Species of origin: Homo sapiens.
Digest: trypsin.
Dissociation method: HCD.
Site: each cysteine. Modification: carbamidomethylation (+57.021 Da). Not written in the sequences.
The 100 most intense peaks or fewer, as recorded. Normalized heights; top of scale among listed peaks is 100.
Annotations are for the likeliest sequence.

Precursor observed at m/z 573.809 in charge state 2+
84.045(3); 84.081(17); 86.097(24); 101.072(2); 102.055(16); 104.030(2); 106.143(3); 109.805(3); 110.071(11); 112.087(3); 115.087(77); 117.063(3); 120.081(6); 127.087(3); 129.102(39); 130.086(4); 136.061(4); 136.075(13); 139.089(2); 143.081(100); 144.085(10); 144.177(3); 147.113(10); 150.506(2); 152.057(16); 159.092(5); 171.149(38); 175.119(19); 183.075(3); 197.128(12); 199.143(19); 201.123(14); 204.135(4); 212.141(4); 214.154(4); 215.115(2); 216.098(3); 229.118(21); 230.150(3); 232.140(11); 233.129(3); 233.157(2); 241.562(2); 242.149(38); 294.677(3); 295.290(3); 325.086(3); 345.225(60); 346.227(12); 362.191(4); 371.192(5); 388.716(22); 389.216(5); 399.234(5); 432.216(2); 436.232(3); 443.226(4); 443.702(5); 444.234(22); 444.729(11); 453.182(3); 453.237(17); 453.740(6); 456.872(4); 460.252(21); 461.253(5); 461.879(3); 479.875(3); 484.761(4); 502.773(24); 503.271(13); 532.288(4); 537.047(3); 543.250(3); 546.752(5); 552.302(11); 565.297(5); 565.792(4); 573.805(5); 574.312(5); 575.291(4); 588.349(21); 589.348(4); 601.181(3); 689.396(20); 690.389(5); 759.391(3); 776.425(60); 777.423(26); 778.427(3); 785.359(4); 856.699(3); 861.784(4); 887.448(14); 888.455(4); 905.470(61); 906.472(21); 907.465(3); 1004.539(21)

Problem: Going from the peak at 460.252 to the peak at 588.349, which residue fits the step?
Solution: Taking the difference yields 128.097, in agreement with lysine (K), residue mass 128.095.

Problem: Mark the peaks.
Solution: 143.081 b1; 115.087 a1; 905.470 y8; 345.225 y3; 776.425 y7; 242.149 b2; 777.423 y7 13C; 86.097 immonium L/I; 502.773 y9++; 388.716 y7++; 444.234 y8-H2O++; 229.118 internal VE; 460.252 y4; 906.472 y8 13C; 1004.539 y9; 588.349 y5; 689.396 y6; 175.119 y1; 453.237 y8++; 84.081 immonium K-NH3; 102.055 immonium E; 201.123 internal VE-CO; 887.448 y8-H2O; 503.271 y9++ 13C; 346.227 y3 13C; 232.140 y2; 444.729 y8-NH3++; 144.085 b1 13C; 453.740 y8++ 13C; 389.216 y7++ 13C; 565.297 p-NH3++; 371.192 b3; 461.253 y4 13C; 785.359 b7-NH3; 589.348 y5 13C; 888.455 y8-H2O 13C; 212.141 internal TK-H2O; 443.226 y4-NH3; 214.154 a2; 112.087 immonium R-NH3; 778.427 y7 13C2; 230.150 internal TK; 759.391 y7-NH3; 294.677 y5++; 84.045 immonium E-H2O; 215.115 y2-NH3

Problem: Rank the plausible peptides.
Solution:
#1 [Carbamyl]-VVESTKDLGR: 0.99

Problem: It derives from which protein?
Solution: Spectrin beta chain, erythrocytic (SPTB, P11277), residues 976 to 985.